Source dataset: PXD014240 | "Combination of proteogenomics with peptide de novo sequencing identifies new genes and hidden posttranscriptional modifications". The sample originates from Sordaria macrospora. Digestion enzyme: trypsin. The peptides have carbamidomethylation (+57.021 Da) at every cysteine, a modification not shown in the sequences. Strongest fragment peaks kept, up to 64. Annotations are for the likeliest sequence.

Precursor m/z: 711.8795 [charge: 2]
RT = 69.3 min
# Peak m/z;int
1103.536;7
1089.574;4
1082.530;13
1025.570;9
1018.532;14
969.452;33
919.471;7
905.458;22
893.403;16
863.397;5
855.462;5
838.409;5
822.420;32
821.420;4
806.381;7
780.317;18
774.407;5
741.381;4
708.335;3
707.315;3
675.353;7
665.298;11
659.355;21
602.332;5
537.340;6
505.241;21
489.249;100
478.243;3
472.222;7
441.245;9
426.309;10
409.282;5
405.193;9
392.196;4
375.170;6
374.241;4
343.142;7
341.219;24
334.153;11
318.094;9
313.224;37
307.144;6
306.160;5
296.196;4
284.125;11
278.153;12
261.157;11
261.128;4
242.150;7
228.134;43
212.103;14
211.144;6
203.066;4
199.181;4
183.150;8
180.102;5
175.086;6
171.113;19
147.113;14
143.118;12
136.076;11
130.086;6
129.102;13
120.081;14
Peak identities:
* 129.102 = y(1)-H2O
* 130.086 = y(1)-NH3
* 136.076 = imm(Y)
* 143.118 = a(2)
* 147.113 = y(1)
* 171.113 = b(2)
* 183.150 = int IP-CO
* 211.144 = int IP
* 212.103 = int PN
* 228.134 = b(3)
* 261.128 = y(2)-NH3
* 278.153 = y(2)
* 313.224 = a(4)
* 341.219 = b(4)
* 343.142 = int PNM
* 375.170 = y(3)-NH3
* 392.196 = y(3)
* 472.222 = y(4)-NH3
* 489.249 = y(4)
* 537.340 = b(6)-CH4SO
* 602.332 = y(5)
* 659.355 = y(6)
* 821.420 = b(8)
* 822.420 = y(7)
* 905.458 = y(8)-CH4SO
* 969.452 = y(8)
* 1018.532 = y(9)-CH4SO
* 1082.530 = y(9)
Interpretation: LGGLLM[Oxidation]YGIPNMK
Chance of being right: 0.99
Runners-up: none close
Chemical formula: C64H107N15O17S2 | Matched intensity: 64% | Cleavages seen: 11 of 12 | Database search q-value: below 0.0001 | Species: Sordaria macrospora | Neutral mass: 1421.744 Da | Residues the ladder does not order: L1-G2